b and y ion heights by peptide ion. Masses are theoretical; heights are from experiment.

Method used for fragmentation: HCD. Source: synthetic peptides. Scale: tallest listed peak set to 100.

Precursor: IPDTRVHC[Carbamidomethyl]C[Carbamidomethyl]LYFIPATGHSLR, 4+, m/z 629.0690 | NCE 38
add_peak(175.119, 12) "y1"
add_peak(211.144, 5) "b2"
add_peak(256.651, 7) "y4++"
add_peak(285.161, 6) "y5++"
add_peak(288.203, 3) "y2"
add_peak(326.171, 2) "b3"
add_peak(327.164, 2) "b8+++"
add_peak(335.685, 8) "y6++"
add_peak(371.204, 2) "y7++"
add_peak(375.235, 12) "y3"
add_peak(410.227, 1) "b7++"
add_peak(419.730, 26) "y8++"
add_peak(476.272, 1) "y9++"
add_peak(490.243, 6) "b8++"
add_peak(512.294, 9) "y4"
add_peak(569.315, 23) "y5"
add_peak(570.258, 64) "b9++"
add_peak(583.320, 2) "b5"
add_peak(626.800, 29) "b10++"
add_peak(670.363, 31) "y6"
add_peak(708.332, 18) "b11++"
add_peak(741.400, 23) "y7"
add_peak(768.377, 5) "y19+++"
add_peak(781.866, 6) "b12++"
add_peak(819.447, 4) "b7"
add_peak(838.453, 100) "y8"
add_peak(951.537, 6) "y9"
add_peak(1098.605, 5) "y10"
add_peak(1139.508, 2) "b9"
add_peak(1261.669, 2) "y11"

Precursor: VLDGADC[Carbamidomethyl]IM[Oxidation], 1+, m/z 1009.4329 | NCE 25
add_peak(166.053, 10) "y1"
add_peak(213.160, 3) "b2"
add_peak(279.137, 40) "y2"
add_peak(328.187, 4) "b3"
add_peak(385.208, 2) "b4"
add_peak(439.168, 72) "y3"
add_peak(456.245, 16) "b5"
add_peak(554.195, 64) "y4"
add_peak(571.272, 42) "b6"
add_peak(625.232, 12) "y5"
add_peak(682.253, 39) "y6"
add_peak(731.303, 100) "b7"
add_peak(797.280, 56) "y7"
add_peak(844.387, 81) "b8"
add_peak(910.365, 12) "y8"

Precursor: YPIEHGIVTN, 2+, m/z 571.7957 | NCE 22
add_peak(133.061, 43) "y1"
add_peak(234.108, 100) "y2"
add_peak(261.123, 7) "b2"
add_peak(333.177, 21) "y3"
add_peak(349.169, 1) "b6++"
add_peak(374.207, 3) "b3"
add_peak(405.711, 5) "b7++"
add_peak(441.738, 4) "y8++"
add_peak(446.261, 1) "y4"
add_peak(455.245, 19) "b8++"
add_peak(490.264, 23) "y9++"
add_peak(503.250, 2) "b4"
add_peak(505.769, 36) "b9++"
add_peak(640.309, 4) "b5"
add_peak(697.330, 2) "b6"
add_peak(769.384, 2) "y7"
add_peak(810.414, 19) "b7"
add_peak(882.468, 5) "y8"
add_peak(909.483, 40) "b8"
add_peak(979.521, 3) "y9"
add_peak(1010.531, 10) "b9"

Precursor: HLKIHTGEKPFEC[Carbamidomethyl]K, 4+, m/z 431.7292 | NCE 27
add_peak(147.113, 11) "y1"
add_peak(251.150, 41) "b2"
add_peak(307.143, 42) "y2"
add_peak(315.198, 90) "b5++"
add_peak(340.657, 100) "y5++"
add_peak(348.870, 2) "b9+++"
add_peak(365.722, 13) "b6++"
add_peak(365.843, 2) "y9+++"
add_peak(379.245, 12) "b3"
add_peak(381.221, 15) "b10+++"
add_peak(394.232, 4) "b7++"
add_peak(404.705, 5) "y6++"
add_peak(411.529, 17) "y10+++"
add_peak(430.244, 7) "b11+++"
add_peak(436.186, 19) "y3"
add_peak(449.224, 4) "y11+++"
add_peak(458.754, 31) "b8++"
add_peak(473.258, 16) "b12+++"
add_peak(491.922, 20) "y12+++"
add_peak(492.329, 19) "b4"
add_peak(497.737, 27) "y8++"
add_peak(522.801, 46) "b9++"
add_peak(526.601, 31) "b13+++"
add_peak(529.617, 42) "y13+++"
add_peak(548.261, 76) "y9++"
add_peak(583.254, 47) "y4"
add_peak(616.790, 14) "y10++"
add_peak(629.388, 5) "b5"
add_peak(644.862, 3) "b11++"
add_peak(673.332, 16) "y11++"
add_peak(680.307, 58) "y5"
add_peak(709.383, 5) "b12++"
add_peak(737.380, 3) "y12++"
add_peak(808.402, 3) "y6"
add_peak(916.500, 4) "b8"
add_peak(937.445, 1) "y7"
add_peak(994.466, 2) "y8"
add_peak(1095.514, 2) "y9"

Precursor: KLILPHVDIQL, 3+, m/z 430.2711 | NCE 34
add_peak(132.102, 50) "y1"
add_peak(242.186, 7) "b2"
add_peak(260.160, 1) "y2"
add_peak(351.737, 21) "b6++"
add_peak(355.270, 7) "b3"
add_peak(401.271, 5) "b7++"
add_peak(458.784, 100) "b8++"
add_peak(468.354, 9) "b4"
add_peak(515.326, 8) "b9++"
add_peak(565.407, 4) "b5"
add_peak(702.466, 5) "b6"
add_peak(801.535, 2) "b7"
add_peak(916.561, 6) "b8"
add_peak(1029.646, 2) "b9"

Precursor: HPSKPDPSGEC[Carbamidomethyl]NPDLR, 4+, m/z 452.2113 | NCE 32
add_peak(175.119, 13) "y1"
add_peak(202.119, 1) "y3++"
add_peak(235.119, 24) "b2"
add_peak(250.645, 40) "y4++"
add_peak(288.203, 100) "y2"
add_peak(322.151, 1) "b3"
add_peak(331.666, 7) "b6++"
add_peak(380.193, 1) "b7++"
add_peak(403.230, 24) "y3"
add_peak(423.709, 6) "b8++"
add_peak(450.246, 1) "b4"
add_peak(452.220, 27) "b9++"
add_peak(500.283, 69) "y4"
add_peak(516.741, 26) "b10++"
add_peak(596.756, 5) "b11++"
add_peak(614.326, 7) "y5"
add_peak(653.778, 1) "b12++"
add_peak(662.326, 8) "b6"
add_peak(774.356, 1) "y6"
add_peak(903.432, 1) "b9"
add_peak(1032.474, 1) "b10"

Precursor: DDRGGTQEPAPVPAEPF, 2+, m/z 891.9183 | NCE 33
add_peak(166.086, 11) "y1"
add_peak(263.139, 100) "y2"
add_peak(387.162, 2) "b3"
add_peak(392.182, 3) "y3"
add_peak(430.181, 1) "b8++"
add_peak(478.707, 2) "b9++"
add_peak(501.205, 1) "b5"
add_peak(514.226, 2) "b10++"
add_peak(560.271, 19) "y5"
add_peak(562.752, 3) "b11++"
add_peak(602.253, 1) "b6"
add_peak(612.286, 1) "b12++"
add_peak(659.340, 1) "y6"
add_peak(660.813, 1) "b13++"
add_peak(730.311, 4) "b7"
add_peak(756.393, 1) "y7"
add_peak(859.354, 14) "b8"
add_peak(924.483, 1) "y9"
add_peak(956.407, 1) "b9"
add_peak(1027.444, 11) "b10"
add_peak(1124.497, 2) "b11"
add_peak(1223.565, 24) "b12"
add_peak(1391.655, 2) "b14"
add_peak(1520.698, 5) "b15"

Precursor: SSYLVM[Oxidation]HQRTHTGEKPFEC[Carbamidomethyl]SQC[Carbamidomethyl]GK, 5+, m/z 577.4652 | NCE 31
add_peak(147.113, 40) "y1"
add_peak(175.071, 89) "b2"
add_peak(204.134, 41) "y2"
add_peak(338.135, 11) "b3"
add_peak(364.165, 49) "y3"
add_peak(492.223, 16) "y4"
add_peak(556.729, 67) "y9++"
add_peak(559.774, 10) "b9++"
add_peak(579.255, 42) "y5"
add_peak(610.298, 20) "b10++"
add_peak(620.776, 19) "y10++"
add_peak(641.293, 26) "y16+++"
add_peak(683.979, 20) "y17+++"
add_peak(697.323, 17) "b6"
add_peak(729.665, 62) "y18+++"
add_peak(739.286, 53) "y6"
add_peak(764.332, 31) "y13++"
add_peak(778.677, 55) "y19+++"
add_peak(811.700, 100) "y20+++"
add_peak(849.395, 50) "y21+++"
add_peak(868.329, 49) "y7"
add_peak(1015.397, 23) "y8"
add_peak(1112.450, 59) "y9"

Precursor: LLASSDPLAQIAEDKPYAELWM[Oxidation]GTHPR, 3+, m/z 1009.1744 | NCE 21
add_peak(175.119, 2) "y1"
add_peak(227.175, 52) "b2"
add_peak(272.172, 12) "y2"
add_peak(298.213, 21) "b3"
add_peak(385.245, 12) "b4"
add_peak(409.231, 4) "y3"
add_peak(450.711, 2) "y7++"
add_peak(472.277, 7) "b5"
add_peak(567.300, 4) "y5"
add_peak(587.304, 52) "b6"
add_peak(714.335, 4) "y6"
add_peak(737.351, 8) "y12++"
add_peak(797.440, 7) "b8"
add_peak(801.398, 12) "y13++"
add_peak(858.912, 5) "y14++"
add_peak(868.477, 8) "b9"
add_peak(900.414, 7) "y7"
add_peak(923.433, 8) "y15++"
add_peak(942.491, 4) "b18++"
add_peak(958.952, 22) "y16++"
add_peak(996.536, 5) "b10"
add_peak(1007.012, 3) "b19++"
add_peak(1013.499, 3) "y8"
add_peak(1015.494, 14) "y17++"
add_peak(1063.554, 5) "b20++"
add_peak(1079.523, 18) "y18++"
add_peak(1109.620, 6) "b11"
add_peak(1115.042, 16) "y19++"
add_peak(1142.541, 3) "y9"
add_peak(1156.594, 2) "b21++"
add_peak(1171.583, 6) "y20++"
add_peak(1220.110, 100) "y21++"
add_peak(1230.112, 2) "b22++"
add_peak(1277.623, 26) "y22++"
add_peak(1321.139, 24) "y23++"
add_peak(1364.655, 32) "y24++"
add_peak(1377.676, 7) "b25++"
add_peak(1400.174, 61) "y25++"
add_peak(1424.727, 4) "b14"
add_peak(1456.716, 3) "y26++"
add_peak(1473.694, 3) "y12"

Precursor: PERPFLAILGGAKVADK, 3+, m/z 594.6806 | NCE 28
add_peak(147.113, 12) "y1"
add_peak(227.103, 1) "b2"
add_peak(262.140, 5) "y2"
add_peak(280.674, 1) "y5++"
add_peak(314.166, 2) "b5++"
add_peak(316.192, 1) "y6++"
add_peak(333.177, 3) "y3"
add_peak(344.703, 7) "y7++"
add_peak(370.708, 11) "b6++"
add_peak(373.214, 25) "y8++"
add_peak(383.204, 3) "b3"
add_peak(406.227, 69) "b7++"
add_peak(429.756, 47) "y9++"
add_peak(432.245, 6) "y4"
add_peak(462.769, 57) "b8++"
add_peak(486.298, 13) "y10++"
add_peak(519.311, 19) "b9++"
add_peak(521.816, 3) "y11++"
add_peak(547.821, 6) "b10++"
add_peak(560.340, 5) "y5"
add_peak(611.851, 1) "b12++"
add_peak(627.325, 4) "b5"
add_peak(631.377, 4) "y6"
add_peak(675.898, 2) "b13++"
add_peak(688.399, 19) "y7"
add_peak(700.419, 2) "y14++"
add_peak(725.432, 5) "b14++"
add_peak(740.409, 9) "b6"
add_peak(745.420, 100) "y8"
add_peak(760.951, 5) "b15++"
add_peak(778.470, 1) "y15++"
add_peak(811.446, 70) "b7"
add_peak(818.464, 19) "b16++"
add_peak(858.504, 41) "y9"
add_peak(924.530, 58) "b8"
add_peak(971.588, 5) "y10"
add_peak(1037.614, 6) "b9"
add_peak(1042.625, 3) "y11"
add_peak(1094.636, 2) "b10"
add_peak(1222.694, 1) "b12"

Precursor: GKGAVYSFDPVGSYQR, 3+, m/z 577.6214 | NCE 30
add_peak(175.119, 6) "y1"
add_peak(186.124, 6) "b2"
add_peak(233.624, 1) "y3++"
add_peak(243.145, 1) "b3"
add_peak(277.140, 1) "y4++"
add_peak(288.661, 1) "b6++"
add_peak(303.178, 4) "y2"
add_peak(305.651, 1) "y5++"
add_peak(314.182, 4) "b4"
add_peak(332.177, 1) "b7++"
add_peak(355.185, 1) "y6++"
add_peak(403.711, 73) "y7++"
add_peak(405.711, 1) "b8++"
add_peak(413.251, 17) "b5"
add_peak(461.225, 5) "y8++"
add_peak(463.224, 5) "b9++"
add_peak(466.241, 7) "y3"
add_peak(511.751, 4) "b10++"
add_peak(553.273, 10) "y4"
add_peak(561.285, 1) "b11++"
add_peak(576.314, 10) "b6"
add_peak(589.796, 1) "b12++"
add_peak(610.294, 100) "y5"
add_peak(633.312, 1) "b13++"
add_peak(659.807, 1) "y11++"
add_peak(663.346, 9) "b7"
add_peak(709.363, 16) "y6"
add_peak(806.416, 30) "y7"
add_peak(810.414, 4) "b8"
add_peak(921.442, 4) "y8"
add_peak(925.441, 23) "b9"
add_peak(1022.494, 2) "b10"
add_peak(1068.511, 1) "y9"
add_peak(1121.563, 1) "b11"
add_peak(1155.543, 1) "y10"
add_peak(1178.584, 1) "b12"